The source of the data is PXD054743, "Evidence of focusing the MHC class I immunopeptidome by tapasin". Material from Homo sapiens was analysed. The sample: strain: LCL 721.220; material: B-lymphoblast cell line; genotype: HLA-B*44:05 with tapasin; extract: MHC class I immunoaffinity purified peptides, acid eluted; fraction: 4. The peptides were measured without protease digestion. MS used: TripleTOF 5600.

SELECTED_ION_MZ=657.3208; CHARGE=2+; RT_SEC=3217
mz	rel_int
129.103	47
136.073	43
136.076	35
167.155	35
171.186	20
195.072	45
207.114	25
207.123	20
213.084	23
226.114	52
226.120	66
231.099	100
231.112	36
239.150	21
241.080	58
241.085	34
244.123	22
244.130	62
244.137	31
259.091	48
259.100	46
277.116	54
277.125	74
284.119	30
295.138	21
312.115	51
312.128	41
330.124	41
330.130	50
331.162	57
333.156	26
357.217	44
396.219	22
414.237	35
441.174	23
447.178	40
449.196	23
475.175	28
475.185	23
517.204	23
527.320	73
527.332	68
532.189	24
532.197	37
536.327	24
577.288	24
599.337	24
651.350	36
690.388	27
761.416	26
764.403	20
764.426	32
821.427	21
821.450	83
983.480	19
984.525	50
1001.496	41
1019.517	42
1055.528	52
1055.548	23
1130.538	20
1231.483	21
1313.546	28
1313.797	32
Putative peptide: EEAYGLDKIEF [high, 99%]
Theoretical neutral mass: 1312.6187 Da; Matched intensity: 36%; Bond coverage: 6 of 10; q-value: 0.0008; Order not shown by the fragments: D7-I9, E10-F11
Annotation: 231.10: a2 | 821.45: y7 | 241.08: b2-H2O | 277.12: y2-H2O | 312.12: b3-H2O | 984.53: y8 | 330.13: b3 | 259.09: b2 | 357.22: internal LDK | 1019.52: b9 | 1001.50: b9-H2O | 532.20: b5-H2O | 651.35: y5 | 414.24: internal GLDK | 136.08: Imm-Y | 764.43: y6 | 1055.55: y9 | 475.19: b4-H2O | 1130.54: b10-H2O